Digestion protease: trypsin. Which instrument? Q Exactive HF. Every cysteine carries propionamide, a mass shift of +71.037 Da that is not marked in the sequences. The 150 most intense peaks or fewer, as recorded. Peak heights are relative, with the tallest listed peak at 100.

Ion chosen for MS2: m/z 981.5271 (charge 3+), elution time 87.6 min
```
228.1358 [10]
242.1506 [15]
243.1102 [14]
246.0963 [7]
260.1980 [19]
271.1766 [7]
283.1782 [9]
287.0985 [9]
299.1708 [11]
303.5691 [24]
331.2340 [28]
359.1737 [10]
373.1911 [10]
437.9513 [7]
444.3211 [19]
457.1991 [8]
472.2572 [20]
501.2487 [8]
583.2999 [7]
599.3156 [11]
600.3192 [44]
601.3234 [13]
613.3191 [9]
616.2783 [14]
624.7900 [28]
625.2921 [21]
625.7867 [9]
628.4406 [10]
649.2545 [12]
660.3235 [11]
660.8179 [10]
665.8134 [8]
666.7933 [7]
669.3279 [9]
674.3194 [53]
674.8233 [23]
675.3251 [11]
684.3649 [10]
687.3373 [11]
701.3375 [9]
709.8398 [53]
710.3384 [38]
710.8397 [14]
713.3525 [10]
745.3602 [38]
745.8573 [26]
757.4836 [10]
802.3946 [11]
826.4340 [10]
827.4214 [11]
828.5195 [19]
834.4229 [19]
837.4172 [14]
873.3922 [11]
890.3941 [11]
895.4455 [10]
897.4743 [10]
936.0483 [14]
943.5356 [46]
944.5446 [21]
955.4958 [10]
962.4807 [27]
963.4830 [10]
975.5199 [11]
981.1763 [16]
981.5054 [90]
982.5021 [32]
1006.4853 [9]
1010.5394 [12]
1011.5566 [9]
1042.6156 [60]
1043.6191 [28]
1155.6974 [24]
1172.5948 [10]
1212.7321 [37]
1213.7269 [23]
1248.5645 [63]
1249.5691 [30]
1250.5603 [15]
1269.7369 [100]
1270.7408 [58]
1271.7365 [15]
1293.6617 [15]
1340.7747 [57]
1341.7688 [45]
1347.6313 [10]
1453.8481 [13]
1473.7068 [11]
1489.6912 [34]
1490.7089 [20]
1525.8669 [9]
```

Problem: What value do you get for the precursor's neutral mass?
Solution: Subtract 1.00728 from the m/z and multiply the result by 3: 2941.559 Da.

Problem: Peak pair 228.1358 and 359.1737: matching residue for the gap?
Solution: A residue mass of 131.0405, that of methionine (M), matches the observed gap of 131.0379.

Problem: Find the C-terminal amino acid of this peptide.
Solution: Lysine, i.e. K.

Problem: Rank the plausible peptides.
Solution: VAGMLQSFQGNDVAAIAGGLVDAEALIALK
ID confidence: confident

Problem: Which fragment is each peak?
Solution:
y2	260.1980
y3	331.2340
y4	444.3211
y6	628.4406
y7	757.4836
y8	828.5195
y9	943.5356
y10	1042.6156
y11	1155.6974
y12	1212.7321
y13	1269.7369
y14	1340.7747
y15	1453.8481
b3	228.1358
b4	359.1737
b5	472.2572
b6	600.3192
b7	687.3373
b8	834.4229
b9	962.4807
b12	1248.5645
b13	1347.6313
b15	1489.6912
b6-NH3	583.2999
b7-H2O	669.3279
prec-H2O+++	975.5199
internal LQ	242.1506
internal GND	287.0985
internal IAGG	299.1708
internal MLQ	373.1911
b6 isotope	601.3234
y9 isotope	944.5446
b9 isotope	963.4830
y10 isotope	1043.6191
y12 isotope	1213.7269
b12 isotope	1249.5691
y13 isotope	1270.7408
y13 2nd isotope	1271.7365
y14 isotope	1341.7688

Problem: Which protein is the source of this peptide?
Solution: NADH-ubiquinone oxidoreductase 75 kDa subunit, mitochondrial (NDUFS1, P15690), residues 326 to 355.